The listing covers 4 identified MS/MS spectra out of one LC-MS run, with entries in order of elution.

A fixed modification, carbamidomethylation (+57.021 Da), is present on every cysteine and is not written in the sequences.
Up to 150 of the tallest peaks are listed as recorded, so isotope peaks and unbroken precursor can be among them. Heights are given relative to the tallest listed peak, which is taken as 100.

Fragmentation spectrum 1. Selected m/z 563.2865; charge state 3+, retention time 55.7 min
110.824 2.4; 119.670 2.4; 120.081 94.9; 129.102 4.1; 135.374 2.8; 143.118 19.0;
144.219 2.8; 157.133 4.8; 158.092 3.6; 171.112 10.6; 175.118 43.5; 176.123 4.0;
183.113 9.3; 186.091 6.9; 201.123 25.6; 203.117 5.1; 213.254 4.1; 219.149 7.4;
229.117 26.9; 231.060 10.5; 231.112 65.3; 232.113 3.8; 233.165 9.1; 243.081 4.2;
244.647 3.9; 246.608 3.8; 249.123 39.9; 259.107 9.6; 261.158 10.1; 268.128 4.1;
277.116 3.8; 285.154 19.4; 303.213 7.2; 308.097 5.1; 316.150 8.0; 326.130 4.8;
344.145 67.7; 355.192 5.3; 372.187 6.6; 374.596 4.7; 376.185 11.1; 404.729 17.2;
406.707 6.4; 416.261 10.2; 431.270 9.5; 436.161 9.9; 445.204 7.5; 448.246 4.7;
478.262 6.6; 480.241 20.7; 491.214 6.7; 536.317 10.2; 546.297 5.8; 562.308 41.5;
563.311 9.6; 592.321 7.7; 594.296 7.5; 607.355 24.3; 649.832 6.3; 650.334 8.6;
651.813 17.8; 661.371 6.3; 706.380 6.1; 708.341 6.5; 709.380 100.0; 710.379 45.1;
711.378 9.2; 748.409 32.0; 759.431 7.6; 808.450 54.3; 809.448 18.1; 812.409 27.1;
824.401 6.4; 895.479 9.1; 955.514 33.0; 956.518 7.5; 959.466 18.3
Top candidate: EFLDDLFVFMQKR [0.99]
Precursor mass error: -3.7 ppm
Bonds covered: 9 of 12
Precursor neutral mass: 1686.838 Da
What each peak is: 120.081 -> Imm-F, 158.092 -> y1-NH3, 175.118 -> y1, 176.123 -> y1 13C, 201.123 -> int(LD-CO), 229.117 -> int(LD), 231.060 -> int(DD), 233.165 -> int(FL-CO), 249.123 -> a2, 259.107 -> b2-H2O, 261.158 -> int(FL), 277.116 -> b2, 303.213 -> y2, 344.145 -> int(LDD), 355.192 -> y5^2, 372.187 -> b3-H2O, 376.185 -> int(FLD), 404.729 -> y6^2, 431.270 -> y3, 478.262 -> y7^2, 491.214 -> int(FLDD), 592.321 -> y9^2, 649.832 -> y10^2, 650.334 -> y10^2 13C, 706.380 -> y11^2, 709.380 -> y5, 710.379 -> y5 13C, 711.378 -> y5 13C2, 808.450 -> y6, 809.448 -> y6 13C, 955.514 -> y7, 956.518 -> y7 13C

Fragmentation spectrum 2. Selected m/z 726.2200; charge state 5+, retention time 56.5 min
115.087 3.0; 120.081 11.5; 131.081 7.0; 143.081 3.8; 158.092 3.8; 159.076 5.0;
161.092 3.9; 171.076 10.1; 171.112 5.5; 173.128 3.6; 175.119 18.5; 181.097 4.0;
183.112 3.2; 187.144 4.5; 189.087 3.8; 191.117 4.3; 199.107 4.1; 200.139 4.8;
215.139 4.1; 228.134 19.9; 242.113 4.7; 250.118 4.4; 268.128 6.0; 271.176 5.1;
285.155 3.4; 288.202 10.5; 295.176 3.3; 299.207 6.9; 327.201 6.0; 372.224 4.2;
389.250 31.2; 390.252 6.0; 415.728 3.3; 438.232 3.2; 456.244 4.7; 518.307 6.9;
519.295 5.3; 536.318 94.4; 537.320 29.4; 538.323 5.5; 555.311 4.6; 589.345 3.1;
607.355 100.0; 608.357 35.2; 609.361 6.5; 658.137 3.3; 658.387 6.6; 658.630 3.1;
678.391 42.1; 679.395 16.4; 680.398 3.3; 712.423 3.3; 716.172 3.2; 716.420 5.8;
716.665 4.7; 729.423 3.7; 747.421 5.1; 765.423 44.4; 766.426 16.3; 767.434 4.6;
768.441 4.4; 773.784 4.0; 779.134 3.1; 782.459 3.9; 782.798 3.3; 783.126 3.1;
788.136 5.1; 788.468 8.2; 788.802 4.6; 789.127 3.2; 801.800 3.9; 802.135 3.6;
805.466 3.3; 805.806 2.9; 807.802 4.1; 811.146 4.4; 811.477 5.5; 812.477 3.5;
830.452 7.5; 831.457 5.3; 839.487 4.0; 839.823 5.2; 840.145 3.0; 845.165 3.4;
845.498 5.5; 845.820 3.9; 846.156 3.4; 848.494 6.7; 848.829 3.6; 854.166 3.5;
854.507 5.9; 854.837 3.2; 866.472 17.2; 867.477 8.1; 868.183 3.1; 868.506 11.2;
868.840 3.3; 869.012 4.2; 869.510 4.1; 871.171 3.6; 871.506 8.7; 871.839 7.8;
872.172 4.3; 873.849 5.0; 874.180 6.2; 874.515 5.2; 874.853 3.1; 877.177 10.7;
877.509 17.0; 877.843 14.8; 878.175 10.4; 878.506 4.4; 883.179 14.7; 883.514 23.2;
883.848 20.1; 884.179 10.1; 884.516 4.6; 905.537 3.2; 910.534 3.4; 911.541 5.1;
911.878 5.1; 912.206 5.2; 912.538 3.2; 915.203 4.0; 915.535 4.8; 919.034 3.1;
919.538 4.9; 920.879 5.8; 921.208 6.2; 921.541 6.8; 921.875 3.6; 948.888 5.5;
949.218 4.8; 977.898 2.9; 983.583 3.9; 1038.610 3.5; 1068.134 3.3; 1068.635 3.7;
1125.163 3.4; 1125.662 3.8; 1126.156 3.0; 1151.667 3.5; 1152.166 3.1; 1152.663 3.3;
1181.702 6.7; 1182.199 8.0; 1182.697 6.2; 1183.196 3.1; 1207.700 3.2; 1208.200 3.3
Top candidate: GGLVEVINKKLWREITKGLNLPTSITSAAFTLR with an M+1 precursor [0.90]
Bonds covered: 21 of 32
Precursor neutral mass: 3626.064 Da (M+1 peak)
What each peak is: 115.087 -> int(AA-CO), 120.081 -> Imm-F, 131.081 -> int(SA-CO), 143.081 -> int(AA), 158.092 -> y1-NH3, 159.076 -> int(SA), 161.092 -> int(TS-CO), 171.076 -> int(TS-H2O), 171.112 -> int(GL), 175.119 -> y1, 181.097 -> int(PT-H2O), 187.144 -> int(IT-CO), 189.087 -> int(TS), 199.107 -> int(PT), 200.139 -> a3, 215.139 -> int(IT), 228.134 -> b3, 271.176 -> y2-NH3, 285.155 -> int(GLN), 288.202 -> y2, 295.176 -> y5-H2O^2, 299.207 -> a4, 327.201 -> b4, 372.224 -> y3-NH3, 389.250 -> y3, 390.252 -> y3 13C, 438.232 -> b5-H2O, 456.244 -> b5, 518.307 -> y4-H2O, 519.295 -> y4-NH3, 536.318 -> y4, 537.320 -> y4 13C, 538.323 -> y4 13C2, 555.311 -> b6, 589.345 -> y5-H2O, 607.355 -> y5, 608.357 -> y5 13C, 609.361 -> y5 13C2, 678.391 -> y6, 679.395 -> y6 13C, 680.398 -> y6 13C2, 712.423 -> b19^3, 765.423 -> y7, 766.426 -> y7 13C, 767.434 -> y7 13C2, 768.441 -> y7 13C3, 788.136 -> b21^3, 788.468 -> b21^3 13C, 788.802 -> b21^3 13C2, 854.166 -> b23^3, 854.507 -> b23^3 13C, 854.837 -> b23^3 13C2, 866.472 -> y8, 867.477 -> y8 13C, 868.506 -> b15^2, 869.012 -> b15^2 13C, 869.510 -> b15^2 13C2, 883.179 -> b24^3, 883.514 -> b24^3 13C, 883.848 -> b24^3 13C2, 884.179 -> b24^3 13C3, 910.534 -> b9, 911.541 -> b9 13C, 912.538 -> b9 13C2, 919.034 -> b16^2, 919.538 -> b16^2 13C, 920.879 -> b25^3, 921.208 -> b25^3 13C, 921.541 -> b25^3 13C2, 921.875 -> b25^3 13C3, 948.888 -> y25^3, 949.218 -> y25^3 13C, 1068.134 -> b19^2, 1068.635 -> b19^2 13C, 1125.163 -> b20^2, 1125.662 -> b20^2 13C, 1126.156 -> b20^2 13C2, 1181.702 -> b21^2, 1182.199 -> b21^2 13C, 1182.697 -> b21^2 13C2, 1183.196 -> b21^2 13C3

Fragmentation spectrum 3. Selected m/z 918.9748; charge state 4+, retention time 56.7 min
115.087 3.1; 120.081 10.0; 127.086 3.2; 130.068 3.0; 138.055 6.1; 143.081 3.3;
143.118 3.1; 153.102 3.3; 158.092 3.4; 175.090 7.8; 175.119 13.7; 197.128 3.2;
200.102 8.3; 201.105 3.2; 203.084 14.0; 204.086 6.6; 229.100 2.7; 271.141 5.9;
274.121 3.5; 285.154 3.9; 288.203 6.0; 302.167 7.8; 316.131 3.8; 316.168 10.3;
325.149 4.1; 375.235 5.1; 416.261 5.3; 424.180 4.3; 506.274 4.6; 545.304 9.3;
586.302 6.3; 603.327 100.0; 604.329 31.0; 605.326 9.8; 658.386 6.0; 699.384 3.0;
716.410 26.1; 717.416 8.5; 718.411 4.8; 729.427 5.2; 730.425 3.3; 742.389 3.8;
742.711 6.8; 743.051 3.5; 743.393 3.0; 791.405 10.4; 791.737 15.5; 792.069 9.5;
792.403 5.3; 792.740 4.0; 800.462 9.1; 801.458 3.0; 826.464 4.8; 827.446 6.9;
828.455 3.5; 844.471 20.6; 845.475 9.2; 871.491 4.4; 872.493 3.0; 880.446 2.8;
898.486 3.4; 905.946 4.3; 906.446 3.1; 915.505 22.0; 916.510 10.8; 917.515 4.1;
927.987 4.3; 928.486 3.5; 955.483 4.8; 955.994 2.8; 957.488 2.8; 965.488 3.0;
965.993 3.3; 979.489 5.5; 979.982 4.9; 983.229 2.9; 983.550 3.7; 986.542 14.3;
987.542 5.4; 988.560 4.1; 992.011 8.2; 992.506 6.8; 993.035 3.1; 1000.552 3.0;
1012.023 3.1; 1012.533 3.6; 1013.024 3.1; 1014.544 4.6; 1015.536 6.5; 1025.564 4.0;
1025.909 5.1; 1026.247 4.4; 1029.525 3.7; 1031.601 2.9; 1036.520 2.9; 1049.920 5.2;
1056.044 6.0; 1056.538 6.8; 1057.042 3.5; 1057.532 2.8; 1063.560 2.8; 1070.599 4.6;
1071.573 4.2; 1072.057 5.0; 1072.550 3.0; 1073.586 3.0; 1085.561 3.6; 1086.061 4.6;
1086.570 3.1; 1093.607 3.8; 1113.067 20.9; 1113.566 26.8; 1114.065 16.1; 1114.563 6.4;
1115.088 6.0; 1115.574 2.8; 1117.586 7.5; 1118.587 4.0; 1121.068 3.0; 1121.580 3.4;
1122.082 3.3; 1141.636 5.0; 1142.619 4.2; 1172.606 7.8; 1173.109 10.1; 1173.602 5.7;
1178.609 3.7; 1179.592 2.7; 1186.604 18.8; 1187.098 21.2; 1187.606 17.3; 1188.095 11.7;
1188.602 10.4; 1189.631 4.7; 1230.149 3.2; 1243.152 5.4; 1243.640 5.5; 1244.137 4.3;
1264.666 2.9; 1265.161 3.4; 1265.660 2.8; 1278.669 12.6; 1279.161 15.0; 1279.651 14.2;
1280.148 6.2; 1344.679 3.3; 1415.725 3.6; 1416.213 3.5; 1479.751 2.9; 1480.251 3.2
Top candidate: MALVADEQQRLMQRALQQNFLAMAAQLPMSIR [0.99]
Precursor mass error: -5.0 ppm
Bonds covered: 18 of 31
Precursor neutral mass: 3671.870 Da
What each peak is: 115.087 -> int(AA-CO), 120.081 -> Imm-F, 143.081 -> int(AA), 158.092 -> y1-NH3, 175.090 -> a2, 175.119 -> y1, 200.102 -> int(AQ), 201.105 -> int(PM-CO), 203.084 -> b2, 229.100 -> int(PM), 271.141 -> int(AAQ), 274.121 -> int(AMA), 288.203 -> y2, 302.167 -> y5^2, 316.131 -> int(PMS), 316.168 -> b3, 375.235 -> y3, 506.274 -> y4, 586.302 -> y5-NH3, 603.327 -> y5, 604.329 -> y5 13C, 699.384 -> y6-NH3, 716.410 -> y6, 717.416 -> y6 13C, 791.405 -> b20^3, 791.737 -> b20^3 13C, 792.069 -> b20^3 13C2, 792.403 -> b20^3 13C3, 826.464 -> y7-H2O, 827.446 -> y7-NH3, 828.455 -> y7-NH3 13C, 844.471 -> y7, 845.475 -> y7 13C, 898.486 -> y8-NH3, 915.505 -> y8, 916.510 -> y8 13C, 917.515 -> y8 13C2, 927.987 -> b16^2, 928.486 -> b16^2 13C, 986.542 -> y9, 987.542 -> y9 13C, 992.011 -> b17^2, 992.506 -> b17^2 13C, 1056.044 -> b18^2, 1056.538 -> b18^2 13C, 1057.042 -> b18^2 13C2, 1071.573 -> y19-NH3^2, 1113.067 -> b19^2, 1113.566 -> b19^2 13C, 1114.065 -> b19^2 13C2, 1114.563 -> b19^2 13C3, 1117.586 -> y10, 1118.587 -> y10 13C, 1186.604 -> b20^2, 1187.098 -> b20^2 13C, 1187.606 -> b20^2 13C2, 1243.152 -> b21^2, 1278.669 -> b22^2, 1279.161 -> b22^2 13C

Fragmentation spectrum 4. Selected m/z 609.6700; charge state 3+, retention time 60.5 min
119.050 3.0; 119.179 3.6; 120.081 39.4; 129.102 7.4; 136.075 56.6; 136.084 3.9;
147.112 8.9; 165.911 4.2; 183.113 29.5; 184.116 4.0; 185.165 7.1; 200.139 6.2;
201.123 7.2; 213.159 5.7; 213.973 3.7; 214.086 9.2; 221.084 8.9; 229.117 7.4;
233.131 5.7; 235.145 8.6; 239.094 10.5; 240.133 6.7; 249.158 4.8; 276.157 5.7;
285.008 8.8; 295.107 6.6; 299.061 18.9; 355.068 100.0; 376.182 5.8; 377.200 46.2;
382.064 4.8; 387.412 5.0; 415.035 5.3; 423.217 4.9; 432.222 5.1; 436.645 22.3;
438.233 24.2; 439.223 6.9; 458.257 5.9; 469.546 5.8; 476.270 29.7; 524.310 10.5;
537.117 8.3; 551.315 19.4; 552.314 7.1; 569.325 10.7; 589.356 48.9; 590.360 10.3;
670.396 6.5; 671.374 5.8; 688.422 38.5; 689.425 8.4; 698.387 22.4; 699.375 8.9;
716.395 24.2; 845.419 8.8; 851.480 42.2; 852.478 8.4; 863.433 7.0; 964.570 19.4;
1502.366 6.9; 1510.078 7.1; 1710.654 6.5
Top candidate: QVLDLFM(ox)LYVLVTEK [0.99]
Precursor mass error: -1.0 ppm
Bonds covered: 10 of 14
Precursor neutral mass: 1825.988 Da
What each peak is: 120.081 -> Imm-F, 129.102 -> y1-H2O, 136.075 -> Imm-Y, 147.112 -> y1, 183.113 -> int(VT-H2O), 184.116 -> int(VT-H2O) 13C, 185.165 -> int(VL-CO), 200.139 -> a2, 201.123 -> int(VT), 213.159 -> int(VL), 229.117 -> int(LD), 276.157 -> y2, 377.200 -> y3, 438.233 -> b4-H2O, 439.223 -> b4-NH3, 458.257 -> y4-H2O, 476.270 -> y4, 551.315 -> b5-H2O, 552.314 -> b5-H2O 13C, 569.325 -> b5, 589.356 -> y5, 590.360 -> y5 13C, 688.422 -> y6, 689.425 -> y6 13C, 698.387 -> b6-H2O, 699.375 -> b6-NH3, 716.395 -> b6, 845.419 -> b7-H2O, 851.480 -> y7, 852.478 -> y7 13C, 863.433 -> b7, 964.570 -> y8

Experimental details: The analysed material came from Homo sapiens. The protein sample was treated with trypsin for digestion. Fragmentation by HCD.